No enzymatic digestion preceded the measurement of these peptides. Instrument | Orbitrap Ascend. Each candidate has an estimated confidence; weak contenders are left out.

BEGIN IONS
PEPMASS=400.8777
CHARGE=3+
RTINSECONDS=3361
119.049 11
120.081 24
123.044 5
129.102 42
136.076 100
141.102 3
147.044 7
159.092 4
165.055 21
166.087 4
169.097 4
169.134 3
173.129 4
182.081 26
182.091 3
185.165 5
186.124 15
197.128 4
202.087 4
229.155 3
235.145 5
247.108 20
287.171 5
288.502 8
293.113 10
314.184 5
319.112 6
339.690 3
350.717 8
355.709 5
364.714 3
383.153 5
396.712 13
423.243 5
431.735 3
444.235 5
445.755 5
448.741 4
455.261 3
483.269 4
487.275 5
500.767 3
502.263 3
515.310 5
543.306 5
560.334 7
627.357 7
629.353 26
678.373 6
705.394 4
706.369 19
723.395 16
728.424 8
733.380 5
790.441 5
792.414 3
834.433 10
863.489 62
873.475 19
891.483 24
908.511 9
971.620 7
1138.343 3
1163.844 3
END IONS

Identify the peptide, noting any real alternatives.
GKTWRVYQY
ID confidence: near certain

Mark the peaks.
ion	m/z
imm Y	136.076
imm W	159.092
b2-NH3	169.097
y1	182.081
b2	186.124
b3	287.171
y2-NH3	293.113
b6-H2O 2+	355.709
b6 2+	364.714
int. TWR	444.235
int. TWRV	543.306
b5	629.353
b6	728.424
a7	863.489
b7-H2O	873.475
b7	891.483

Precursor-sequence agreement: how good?
From the calculated m/z, 400.8769, an error of +2.1 ppm follows.